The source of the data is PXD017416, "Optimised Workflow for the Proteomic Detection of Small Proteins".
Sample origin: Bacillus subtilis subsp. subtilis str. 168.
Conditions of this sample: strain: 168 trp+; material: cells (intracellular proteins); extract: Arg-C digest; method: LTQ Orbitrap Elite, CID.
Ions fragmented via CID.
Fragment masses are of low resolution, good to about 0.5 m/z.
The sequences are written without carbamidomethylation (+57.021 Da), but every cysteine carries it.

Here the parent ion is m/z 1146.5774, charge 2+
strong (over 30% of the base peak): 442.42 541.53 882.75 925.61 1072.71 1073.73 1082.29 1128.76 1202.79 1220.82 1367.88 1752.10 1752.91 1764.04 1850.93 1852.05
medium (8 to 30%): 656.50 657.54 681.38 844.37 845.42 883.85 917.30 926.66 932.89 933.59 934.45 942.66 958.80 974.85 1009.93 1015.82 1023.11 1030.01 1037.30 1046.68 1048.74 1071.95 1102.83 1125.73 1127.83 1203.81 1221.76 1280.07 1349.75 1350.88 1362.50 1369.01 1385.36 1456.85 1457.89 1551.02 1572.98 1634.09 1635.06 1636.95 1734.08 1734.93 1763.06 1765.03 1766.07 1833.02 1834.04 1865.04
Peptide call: EVRDLLSEYDFPGDDVPVVK
Confidence: 90%
Calculated mass: 2291.1321 Da
Matched intensity: 53%
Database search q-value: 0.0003
Protein: Elongation factor Tu (tuf, P33166)
Protein positions: 154-173
Precursor neutral mass: 2291.140 Da
Specificity: one end was not made by the enzyme
Order taken from the database: V2-E8, Y9-D10, P12-D14, P17-K20
Peak assignments: {"b10": 1220.82, "y10": 1072.71, "y10 isotope": 1073.73, "y19 2+": 1082.29, "b11": 1367.88, "b16": 1850.93, "b16 isotope": 1852.05, "b15": 1752.10, "y5": 541.53, "b10-H2O": 1202.79, "y9": 925.61, "b15 isotope": 1752.91, "y4": 442.42, "b16-H2O": 1833.02, "b11 isotope": 1369.01, "b10 isotope": 1221.76, "b16-H2O isotope": 1834.04, "b10-H2O isotope": 1203.81, "b14": 1636.95, "y12": 1350.88, "y6": 656.50, "b8": 942.66, "y9 isotope": 926.66, "b11-H2O": 1349.75}